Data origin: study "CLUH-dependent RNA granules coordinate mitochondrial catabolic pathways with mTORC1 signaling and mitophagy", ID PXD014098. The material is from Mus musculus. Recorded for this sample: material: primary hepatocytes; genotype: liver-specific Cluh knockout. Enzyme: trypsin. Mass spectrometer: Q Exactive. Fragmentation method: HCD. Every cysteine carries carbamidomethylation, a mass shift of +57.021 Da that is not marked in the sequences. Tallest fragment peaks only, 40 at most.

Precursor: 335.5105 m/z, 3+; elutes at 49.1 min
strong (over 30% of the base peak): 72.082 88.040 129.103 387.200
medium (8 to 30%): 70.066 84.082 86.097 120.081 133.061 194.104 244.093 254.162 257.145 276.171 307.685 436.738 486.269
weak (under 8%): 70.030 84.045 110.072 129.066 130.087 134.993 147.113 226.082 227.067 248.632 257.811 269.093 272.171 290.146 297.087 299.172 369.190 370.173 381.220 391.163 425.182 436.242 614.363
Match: DQFKVPRD [0.99]
Mods: none
Intensity explained: 71%
Neutral mass: 1003.510 Da
Matched peaks: 70.07 = imm. P; 72.08 = imm. V; 84.05 = imm. Q-NH3; 84.08 = imm. K-NH3; 88.04 = a1; 120.08 = imm. F; 194.10 = y3++; 226.08 = b2-H2O; 227.07 = b2-NH3; 244.09 = b2; 254.16 = PR internal; 276.17 = FK internal; 290.15 = y2; 299.17 = y5-NH3++; 307.69 = y5++; 369.19 = y3-H2O; 370.17 = y3-NH3; 381.22 = y6++; 387.20 = y3; 391.16 = b3; 436.24 = b7++; 436.74 = y7-NH3++; 486.27 = y4; 614.36 = y5